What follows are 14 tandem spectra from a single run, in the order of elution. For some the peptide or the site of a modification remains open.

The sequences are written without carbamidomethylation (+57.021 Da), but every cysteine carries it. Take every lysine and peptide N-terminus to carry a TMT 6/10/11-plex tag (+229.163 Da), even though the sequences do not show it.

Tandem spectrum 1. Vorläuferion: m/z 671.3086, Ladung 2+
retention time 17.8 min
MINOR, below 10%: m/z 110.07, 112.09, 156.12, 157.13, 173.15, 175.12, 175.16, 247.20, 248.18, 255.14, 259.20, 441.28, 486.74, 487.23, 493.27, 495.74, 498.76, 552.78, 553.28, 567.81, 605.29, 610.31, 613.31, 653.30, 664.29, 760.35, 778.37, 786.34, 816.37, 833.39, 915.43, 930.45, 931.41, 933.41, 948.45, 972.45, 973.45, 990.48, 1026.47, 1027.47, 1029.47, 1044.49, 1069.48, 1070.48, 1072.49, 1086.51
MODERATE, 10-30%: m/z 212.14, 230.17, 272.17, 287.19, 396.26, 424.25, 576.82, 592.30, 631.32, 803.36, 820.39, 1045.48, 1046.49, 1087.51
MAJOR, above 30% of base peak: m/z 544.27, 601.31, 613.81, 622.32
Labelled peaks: H immonium 110.07 | R-NH3 immonium 112.09 | y1 175.12 | cleaved tag 230.17 | y2-NH3 255.14 | a1 259.20 | y2 272.17 | b1 287.19 | a2 396.26 | b2 424.25 | b6-H3PO4 2+ 486.74 | b3-H3PO4 493.27 | precursor-H3PO4 2+ 622.32 | b4-H3PO4 653.30 | b5-H3PO4 816.37 | y6-H3PO4 820.39 | b6-H3PO4 972.45
Ranked matches:
1. GHS[+79.9663]CYRPR (prob. 99%)

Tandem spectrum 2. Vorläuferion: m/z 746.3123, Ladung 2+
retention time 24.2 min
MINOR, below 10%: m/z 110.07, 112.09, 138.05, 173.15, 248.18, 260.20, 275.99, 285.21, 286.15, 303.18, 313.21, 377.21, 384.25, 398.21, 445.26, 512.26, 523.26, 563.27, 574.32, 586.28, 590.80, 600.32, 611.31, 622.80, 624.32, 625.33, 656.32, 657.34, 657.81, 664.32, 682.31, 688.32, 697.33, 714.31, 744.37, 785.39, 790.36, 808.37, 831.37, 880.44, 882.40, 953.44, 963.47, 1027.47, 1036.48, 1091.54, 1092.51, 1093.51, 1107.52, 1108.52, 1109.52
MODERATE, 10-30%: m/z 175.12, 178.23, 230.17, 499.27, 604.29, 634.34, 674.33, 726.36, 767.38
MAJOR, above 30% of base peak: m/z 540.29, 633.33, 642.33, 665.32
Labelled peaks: R-NH3 immonium 112.09 | y1 175.12 | cleaved tag 230.17 | y2-NH3 286.15 | y2 303.18 | b1 377.21 | b2-CH4SO 384.25 | b3-CH4SO 499.27 | y5-CH4SO 540.29 | b3 563.27 | b4-CH4SO 600.32 | y5 604.29 | b5-CH4SO 657.34 | b4 664.32 | precursor-H3PO4 2+ 697.33 | precursor-CH4SO 2+ 714.31 | b6-H3PO4 790.36 | y8-H3PO4 831.37
Ranked matches:
1. M[+15.9949]ADTGS[+79.9663]PGM[+15.9949]QR (prob. 90%)

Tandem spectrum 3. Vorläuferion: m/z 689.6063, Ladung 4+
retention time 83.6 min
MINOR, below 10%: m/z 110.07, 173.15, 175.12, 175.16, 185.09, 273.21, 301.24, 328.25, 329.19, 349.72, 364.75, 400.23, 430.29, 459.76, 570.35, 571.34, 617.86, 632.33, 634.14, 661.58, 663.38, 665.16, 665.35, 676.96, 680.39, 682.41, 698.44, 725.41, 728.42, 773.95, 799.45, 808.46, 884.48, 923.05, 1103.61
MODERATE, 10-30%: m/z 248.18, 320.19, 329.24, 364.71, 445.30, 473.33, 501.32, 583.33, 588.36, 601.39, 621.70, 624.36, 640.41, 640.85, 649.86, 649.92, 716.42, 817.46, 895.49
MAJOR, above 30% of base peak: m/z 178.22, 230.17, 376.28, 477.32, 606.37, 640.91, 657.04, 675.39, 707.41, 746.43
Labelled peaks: cleaved tag 230.17 | a1 301.24 | b1 329.24 | y1 376.28 | b2 430.29 | a3 473.33 | y2 477.32 | b3 501.32 | b4-H2O 570.35 | b4 588.36 | y3 606.37 | b5 675.39 | y4 707.41 | b11-H3PO4 2+ 716.42 | b6-H2O 728.42 | b6 746.43 | b7-H2O 799.45 | y5 808.46 | b7 817.46 | y6 895.49
Ranked matches:
1. VTASSAATSKS[+79.9663]PSM[+15.9949]STTETK (prob. 65%)
2. VTASSAATS[+79.9663]KSPSM[+15.9949]STTETK (prob. 20%)
3. VTASSAATSKSPS[+79.9663]M[+15.9949]STTETK (prob. 5%)

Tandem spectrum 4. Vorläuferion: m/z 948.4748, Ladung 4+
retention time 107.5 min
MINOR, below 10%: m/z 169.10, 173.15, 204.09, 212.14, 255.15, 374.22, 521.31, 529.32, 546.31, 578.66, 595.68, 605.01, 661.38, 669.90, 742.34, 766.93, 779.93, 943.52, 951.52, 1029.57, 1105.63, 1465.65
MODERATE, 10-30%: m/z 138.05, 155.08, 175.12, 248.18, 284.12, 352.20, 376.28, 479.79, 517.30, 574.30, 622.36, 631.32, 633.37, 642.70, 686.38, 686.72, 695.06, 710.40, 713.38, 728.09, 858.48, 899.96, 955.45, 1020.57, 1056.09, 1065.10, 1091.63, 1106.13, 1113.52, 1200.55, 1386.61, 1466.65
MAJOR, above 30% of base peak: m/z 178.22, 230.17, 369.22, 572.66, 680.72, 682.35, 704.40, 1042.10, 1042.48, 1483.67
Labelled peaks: internal-GP 155.08 | y1 175.12 | cleaved tag 230.17 | y2-NH3 255.15 | internal-EGP 284.12 | y3-NH3 352.20 | y3 369.22 | b2 374.22 | b12 3+ 517.30 | a4 546.31 | b4 574.30 | b5 631.32 | b9-NH3 2+ 661.38 | b9 2+ 669.90 | y6 682.35 | b17 3+ 713.38 | y15 2+ 742.34 | b12-NH3 2+ 766.93 | b14-H3PO4 2+ 858.48 | y9 955.45 | b17-H3PO4 2+ 1020.57 | y10 1042.48 | b18-H3PO4 2+ 1056.09 | b19-H3PO4 2+ 1105.63 | b19-H3PO4 2+ isotope 1106.13 | y11 1113.52 | y12 1200.55 | y14 1386.61 | y15-H2O 1465.65 | y15-NH3 1466.65 | y15 1483.67
Ranked matches:
1. GSAEGPPKRPGGPS[+79.9663]PLNAVPGESASGSEPSEPPR (prob. 99%)

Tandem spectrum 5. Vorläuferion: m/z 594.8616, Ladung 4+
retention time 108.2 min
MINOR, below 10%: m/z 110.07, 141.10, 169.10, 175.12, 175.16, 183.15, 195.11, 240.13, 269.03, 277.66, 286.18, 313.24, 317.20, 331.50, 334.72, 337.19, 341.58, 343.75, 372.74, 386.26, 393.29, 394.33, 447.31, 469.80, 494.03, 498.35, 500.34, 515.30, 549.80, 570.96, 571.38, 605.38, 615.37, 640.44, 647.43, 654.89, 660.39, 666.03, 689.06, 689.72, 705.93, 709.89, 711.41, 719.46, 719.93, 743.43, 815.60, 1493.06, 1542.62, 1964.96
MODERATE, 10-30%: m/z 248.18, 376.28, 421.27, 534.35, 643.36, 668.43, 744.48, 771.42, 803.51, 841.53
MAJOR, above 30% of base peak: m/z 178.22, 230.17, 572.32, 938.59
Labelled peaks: internal-PA-CO 141.10 | internal-PA 169.10 | internal-PP 195.11 | cleaved tag 230.17 | internal-PAA 240.13 | b1 317.20 | y5 2+ 372.74 | y1 376.28 | a2 386.26 | y6 2+ 421.27 | y2 447.31 | y7 2+ 469.80 | internal-AAK 500.34 | b3 515.30 | y3 534.35 | internal-AAAK 571.38 | b4 572.32 | a5 615.37 | b5 643.36 | y4 647.43 | internal-PAAAK 668.43 | b11-NH3 2+ 711.41 | y10 2+ 719.46 | b11 2+ 719.93 | a6 743.43 | y5 744.48 | b6 771.42 | y12 2+ 803.51 | y6 841.53 | y7 938.59
Ranked matches:
1. SPTGAQPAAAKPPPLSAK (prob. 99%)

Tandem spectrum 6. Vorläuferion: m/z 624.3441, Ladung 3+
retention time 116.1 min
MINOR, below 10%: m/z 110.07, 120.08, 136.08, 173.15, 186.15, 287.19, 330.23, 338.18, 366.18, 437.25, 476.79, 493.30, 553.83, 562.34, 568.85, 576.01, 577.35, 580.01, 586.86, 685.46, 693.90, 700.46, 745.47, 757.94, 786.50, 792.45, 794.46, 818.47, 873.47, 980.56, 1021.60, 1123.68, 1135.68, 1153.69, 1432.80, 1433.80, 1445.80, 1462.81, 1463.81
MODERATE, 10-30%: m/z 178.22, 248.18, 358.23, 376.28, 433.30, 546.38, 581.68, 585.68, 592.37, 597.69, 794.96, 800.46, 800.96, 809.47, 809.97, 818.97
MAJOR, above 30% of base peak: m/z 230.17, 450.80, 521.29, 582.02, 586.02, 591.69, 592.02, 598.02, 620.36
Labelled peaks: Y immonium 136.08 | cleaved tag 230.17 | b1 287.19 | a2 330.23 | b2 358.23 | y1 376.28 | y2 433.30 | y6 2+ 450.80 | a3 493.30 | b3 521.29 | y3 546.38 | y9-H3PO4 2+ 577.35 | precursor-H3PO4 3+ 591.69 | a4 592.37 | b4 620.36 | y4-NH3 685.46 | y5-NH3 786.50 | b7-H3PO4 873.47 | y9-H3PO4 1153.69
Ranked matches:
1. GAYVPSS[+79.9663]PTRLGK (prob. 60%)
2. GAYVPS[+79.9663]SPTRLGK (prob. 40%)

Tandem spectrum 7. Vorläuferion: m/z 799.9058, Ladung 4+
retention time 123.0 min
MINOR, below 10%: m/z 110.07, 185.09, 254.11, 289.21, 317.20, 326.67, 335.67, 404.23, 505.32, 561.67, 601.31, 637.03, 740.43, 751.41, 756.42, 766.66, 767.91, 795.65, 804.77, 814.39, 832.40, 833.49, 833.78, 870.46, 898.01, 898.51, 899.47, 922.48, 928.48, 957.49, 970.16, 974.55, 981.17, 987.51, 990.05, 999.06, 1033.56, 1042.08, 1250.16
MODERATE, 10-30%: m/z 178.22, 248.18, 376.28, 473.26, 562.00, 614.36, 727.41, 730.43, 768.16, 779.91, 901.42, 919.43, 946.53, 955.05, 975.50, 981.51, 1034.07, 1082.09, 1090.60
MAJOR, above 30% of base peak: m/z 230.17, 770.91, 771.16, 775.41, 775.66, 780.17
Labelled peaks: cleaved tag 230.17 | a1 289.21 | b1 317.20 | y1 376.28 | b2 404.23 | b3-H3PO4 473.26 | y2 505.32 | y12 3+ 561.67 | y12 3+ isotope 562.00 | b4-H3PO4 601.31 | y8 2+ 614.36 | y14 3+ 637.03 | y17 3+ 727.41 | y4 730.43 | y10-NH3 2+ 740.43 | y18 3+ 756.42 | precursor-H3PO4 4+ 775.41 | precursor-H3PO4 4+ isotope 775.66 | precursor-NH3 4+ 795.65 | b7-H3PO4 832.40 | y12-NH3 2+ 833.49 | y13-NH3 2+ 898.01 | y13-NH3 2+ isotope 898.51 | b8-H3PO4 919.43 | y14-NH3 2+ 946.53 | y14 2+ 955.05 | y6 974.55 | y15-NH3 2+ 990.05 | y16-NH3 2+ 1033.56 | y16-NH3 2+ isotope 1034.07 | y16 2+ 1042.08 | y17-NH3 2+ 1082.09 | y17 2+ 1090.60
Ranked matches:
1. SSS[+79.9663]QSGSSPSSPESVLRPRPFPQEK (prob. 65%)
2. SSSQS[+79.9663]GSSPSSPESVLRPRPFPQEK (prob. 15%)
3. SSSQSGSS[+79.9663]PSSPESVLRPRPFPQEK (prob. 10%)
4. SSSQSGS[+79.9663]SPSSPESVLRPRPFPQEK (prob. 5%)

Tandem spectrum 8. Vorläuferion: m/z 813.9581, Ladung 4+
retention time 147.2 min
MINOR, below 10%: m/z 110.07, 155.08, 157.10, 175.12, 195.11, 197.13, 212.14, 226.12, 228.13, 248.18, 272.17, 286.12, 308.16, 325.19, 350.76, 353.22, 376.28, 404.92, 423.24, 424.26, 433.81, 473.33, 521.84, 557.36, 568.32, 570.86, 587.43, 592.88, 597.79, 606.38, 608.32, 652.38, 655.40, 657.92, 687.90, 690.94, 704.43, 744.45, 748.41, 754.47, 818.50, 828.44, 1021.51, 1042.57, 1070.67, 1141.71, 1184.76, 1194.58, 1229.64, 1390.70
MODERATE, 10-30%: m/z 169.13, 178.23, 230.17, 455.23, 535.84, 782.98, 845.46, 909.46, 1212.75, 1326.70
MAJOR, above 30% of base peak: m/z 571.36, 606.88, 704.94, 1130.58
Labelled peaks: internal-PG 155.08 | internal-VG 157.10 | internal-PV-CO 169.13 | y1 175.12 | internal-PP 195.11 | internal-PV 197.13 | internal-QP 226.12 | internal-VQ 228.13 | cleaved tag 230.17 | y2 272.17 | internal-PGM 286.12 | internal-VQP 325.19 | internal-PVVG 353.22 | y8-CH4SO 2+ 423.24 | internal-VQPV 424.26 | y8 2+ 455.23 | b7 2+ 535.84 | y5 568.32 | b8 2+ 571.36 | b1 587.43 | y11 2+ 597.79 | b9 2+ 606.88 | b10 2+ 655.40 | b11 2+ 704.94 | y7-CH4SO 748.41 | b12 2+ 754.47 | b13 2+ 782.98 | b14 2+ 818.50 | y8-CH4SO 845.46 | y8 909.46 | b7 1070.67 | y11-CH4SO 1130.58 | b8 1141.71 | a9 1184.76 | y11 1194.58 | b9 1212.75 | y12-CH4SO 1229.64 | y13-CH4SO 1326.70 | y13 1390.70
Ranked matches:
1. KAVQGGAAAPVVGAVQPVPGMPPM[+15.9949]PQAPR (prob. 99%)

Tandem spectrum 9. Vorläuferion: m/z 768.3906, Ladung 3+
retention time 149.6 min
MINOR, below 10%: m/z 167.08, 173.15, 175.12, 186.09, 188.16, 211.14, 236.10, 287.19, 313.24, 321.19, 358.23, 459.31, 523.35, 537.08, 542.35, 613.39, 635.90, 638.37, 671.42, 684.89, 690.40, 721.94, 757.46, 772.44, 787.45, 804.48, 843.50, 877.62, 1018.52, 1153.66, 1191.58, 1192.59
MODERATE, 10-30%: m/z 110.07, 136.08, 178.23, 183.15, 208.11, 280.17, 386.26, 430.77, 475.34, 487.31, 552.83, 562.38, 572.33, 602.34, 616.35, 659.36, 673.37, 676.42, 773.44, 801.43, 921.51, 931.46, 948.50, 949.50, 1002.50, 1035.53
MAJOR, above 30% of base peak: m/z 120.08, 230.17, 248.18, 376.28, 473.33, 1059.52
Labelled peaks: F immonium 120.08 | cleaved tag 230.17 | b1 287.19 | y1 376.28 | a3 459.31 | y2 475.34 | b3 487.31 | y3 562.38 | b4 616.35 | b5 673.37 | y4 676.42 | a6 773.44 | y5-NH3 787.45 | b6 801.43 | y5 804.48 | b7 948.50 | b7 isotope 949.50 | b8 1035.53 | b10-H3PO4 1191.58 | b10-H3PO4 isotope 1192.59
Ranked matches:
1. GSLEGQFSSS[+79.9663]PIQNSVK (prob. 80%)
2. GSLEGQFSS[+79.9663]SPIQNSVK (prob. 15%)

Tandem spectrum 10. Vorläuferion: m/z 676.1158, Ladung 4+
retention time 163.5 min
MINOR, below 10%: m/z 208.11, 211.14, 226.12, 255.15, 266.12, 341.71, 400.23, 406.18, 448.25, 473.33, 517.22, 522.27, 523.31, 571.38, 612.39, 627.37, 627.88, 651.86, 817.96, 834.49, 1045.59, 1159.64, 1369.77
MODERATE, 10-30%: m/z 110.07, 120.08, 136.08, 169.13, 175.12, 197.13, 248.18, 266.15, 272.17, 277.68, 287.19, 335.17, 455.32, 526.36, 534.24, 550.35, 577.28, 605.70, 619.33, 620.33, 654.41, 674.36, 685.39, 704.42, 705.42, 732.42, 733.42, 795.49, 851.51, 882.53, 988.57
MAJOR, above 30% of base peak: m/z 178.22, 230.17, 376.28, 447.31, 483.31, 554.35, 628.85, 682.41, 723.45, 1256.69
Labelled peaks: H immonium 110.07 | internal-PV-CO 169.13 | y1 175.12 | internal-PV 197.13 | internal-LP 211.14 | internal-QP 226.12 | cleaved tag 230.17 | y2-NH3 255.15 | internal-HQ 266.12 | y2 272.17 | b1 287.19 | y3 400.23 | internal-PNGH 406.18 | a3 455.32 | b3 483.31 | a4 526.36 | internal-PNGHQ 534.24 | b4 554.35 | y11-NH3 2+ 620.33 | y11 2+ 628.85 | a5 654.41 | b5 682.41 | y12 2+ 685.39 | y6 723.45 | b6 795.49 | y15-H3PO4 2+ 817.96 | y7-NH3 834.49 | y7 851.51 | b7 882.53 | y8 988.57 | y9 1045.59 | y10 1159.64 | y11 1256.69 | y12 1369.77
Ranked matches:
1. GPVAQLSSS[+79.9663]PVLPNGHQPLLQPR (prob. 95%)

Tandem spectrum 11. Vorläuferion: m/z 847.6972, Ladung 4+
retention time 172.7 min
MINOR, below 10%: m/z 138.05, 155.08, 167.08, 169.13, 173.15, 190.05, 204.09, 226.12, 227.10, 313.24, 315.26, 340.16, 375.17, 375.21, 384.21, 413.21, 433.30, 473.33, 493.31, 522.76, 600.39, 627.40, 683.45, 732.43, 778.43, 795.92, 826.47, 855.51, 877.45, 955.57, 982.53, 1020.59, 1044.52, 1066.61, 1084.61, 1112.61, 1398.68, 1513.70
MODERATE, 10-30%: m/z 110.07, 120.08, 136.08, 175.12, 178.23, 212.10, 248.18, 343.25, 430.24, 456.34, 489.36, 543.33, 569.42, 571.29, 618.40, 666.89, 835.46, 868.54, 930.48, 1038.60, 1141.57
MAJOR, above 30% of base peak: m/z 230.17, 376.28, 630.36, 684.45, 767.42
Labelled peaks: H immonium 110.07 | Y immonium 136.08 | y1 175.12 | internal-PN 212.10 | internal-EP 227.10 | cleaved tag 230.17 | a1 315.26 | b1 343.25 | internal-PNY 375.17 | y7-H2O 2+ 375.21 | y7 2+ 384.21 | y4-NH3 413.21 | y4 430.24 | b2 456.34 | y9 2+ 522.76 | y5 543.33 | b3 569.42 | y10 2+ 571.29 | internal-PTKA 627.40 | y6 630.36 | b4 684.45 | y7 767.42 | b6 868.54 | y8 930.48 | b7 955.57 | b8-H3PO4 1038.60 | y9 1044.52 | y10 1141.57 | y13 1398.68
Ranked matches:
1. LLLDPSST[+79.9663]PTKALNGAEPNYHSLPSAR (prob. 80%)
2. LLLDPSSTPT[+79.9663]KALNGAEPNYHSLPSAR (prob. 10%)
3. LLLDPSS[+79.9663]TPTKALNGAEPNYHSLPSAR (prob. 5%)

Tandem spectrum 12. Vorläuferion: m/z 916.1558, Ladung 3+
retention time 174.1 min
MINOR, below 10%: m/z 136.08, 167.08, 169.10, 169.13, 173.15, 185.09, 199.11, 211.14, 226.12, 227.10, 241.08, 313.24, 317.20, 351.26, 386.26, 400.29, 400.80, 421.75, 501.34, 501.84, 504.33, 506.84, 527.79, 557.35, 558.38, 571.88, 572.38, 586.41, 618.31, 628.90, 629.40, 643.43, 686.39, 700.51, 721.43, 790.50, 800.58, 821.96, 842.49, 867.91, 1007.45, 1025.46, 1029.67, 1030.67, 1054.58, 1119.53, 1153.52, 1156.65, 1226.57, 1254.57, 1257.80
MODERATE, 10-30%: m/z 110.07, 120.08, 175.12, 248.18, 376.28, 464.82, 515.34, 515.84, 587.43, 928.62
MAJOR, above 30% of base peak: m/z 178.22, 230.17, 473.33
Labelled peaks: F immonium 120.08 | cleaved tag 230.17 | y1 376.28 | b3 2+ 400.29 | b4 2+ 464.82 | y2 473.33 | b5 2+ 515.34 | b5 2+ isotope 515.84 | b6 2+ 571.88 | b6 2+ isotope 572.38 | y3 586.41 | b1 587.43 | b7 2+ 628.90 | b7 2+ isotope 629.40 | y4 643.43 | b2 700.51 | b9-NH3 2+ 721.43 | y5 790.50 | b11-H3PO4 2+ 821.96 | b4 928.62 | b5 1029.67 | b5 isotope 1030.67
Ranked matches:
1. KIVETINSDS[+79.9663]DSEFGIPK (prob. 60%)
2. KIVETINS[+79.9663]DSDSEFGIPK (prob. 35%)

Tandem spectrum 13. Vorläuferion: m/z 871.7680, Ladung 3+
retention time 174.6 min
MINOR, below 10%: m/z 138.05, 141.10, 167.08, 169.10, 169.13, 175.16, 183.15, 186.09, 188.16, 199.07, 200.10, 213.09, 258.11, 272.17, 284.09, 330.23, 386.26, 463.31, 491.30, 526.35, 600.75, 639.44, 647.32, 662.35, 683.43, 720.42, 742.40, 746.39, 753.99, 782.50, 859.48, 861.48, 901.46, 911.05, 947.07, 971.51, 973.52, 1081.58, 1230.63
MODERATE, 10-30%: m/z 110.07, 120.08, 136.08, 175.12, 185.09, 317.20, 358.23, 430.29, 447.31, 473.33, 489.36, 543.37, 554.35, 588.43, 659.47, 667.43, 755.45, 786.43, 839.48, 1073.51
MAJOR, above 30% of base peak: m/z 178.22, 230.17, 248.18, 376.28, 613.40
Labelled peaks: cleaved tag 230.17 | y4 2+ 330.23 | b1 358.23 | y1 376.28 | y2 489.36 | a3 526.35 | b3 554.35 | y3 588.43 | a4 639.44 | y4 659.47 | b4 667.43 | b6 839.48 | b8 1081.58
Ranked matches:
1. QPVIGDQNS[+79.9663]DSDEM[+15.9949]LAVLK (prob. 50%)
2. QPVIGDQNSDS[+79.9663]DEM[+15.9949]LAVLK (prob. 50%)

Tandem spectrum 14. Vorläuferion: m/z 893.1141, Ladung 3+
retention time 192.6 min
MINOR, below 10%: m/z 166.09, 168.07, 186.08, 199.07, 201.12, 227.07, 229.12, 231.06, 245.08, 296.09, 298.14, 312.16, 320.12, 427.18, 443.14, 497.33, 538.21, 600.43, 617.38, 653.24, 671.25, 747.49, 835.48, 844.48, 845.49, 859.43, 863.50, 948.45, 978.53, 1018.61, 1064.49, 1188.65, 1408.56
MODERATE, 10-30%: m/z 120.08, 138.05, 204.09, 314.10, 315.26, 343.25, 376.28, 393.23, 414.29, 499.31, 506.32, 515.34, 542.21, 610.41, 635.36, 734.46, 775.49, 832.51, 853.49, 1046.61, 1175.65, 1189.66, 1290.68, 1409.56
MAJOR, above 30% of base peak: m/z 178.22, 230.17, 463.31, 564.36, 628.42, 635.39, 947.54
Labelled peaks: F immonium 120.08 | internal-VE-CO 201.12 | internal-ED-H2O 227.07 | internal-VE 229.12 | cleaved tag 230.17 | internal-DD 231.06 | internal-ED 245.08 | a1 315.26 | internal-FGD 320.12 | b1 343.25 | y1 376.28 | b2 414.29 | y2 463.31 | b3-H2O 497.33 | b3 515.34 | y3 564.36 | a4 600.43 | b4-H2O 610.41 | y4-H2O 617.38 | b4 628.42 | y4 635.39 | y5 734.46 | a5 747.49 | b5 775.49 | b6 832.51 | y6-H2O 845.49 | y6 863.50 | b7 947.54 | y7 978.53 | a8 1018.61 | b8 1046.61 | b9 1175.65 | b10 1290.68
Ranked matches:
1. LATLFGDVEDLT[+79.9663]DDEVATSK (prob. 99%)

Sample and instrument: Species of origin: Mus musculus. Sample conditions: strain: mouse embryonic fibroblasts; material: cells; medium: 25 mM glucose medium; extract: Fe-NTA phosphopeptide enrichment; mixed genotypes: IRE1 knockout and IRE1 knockout with IRE1-HA re-expression. Protease: trypsin. The instrument in this experiment was Orbitrap Fusion Lumos; ions were fragmented by HCD.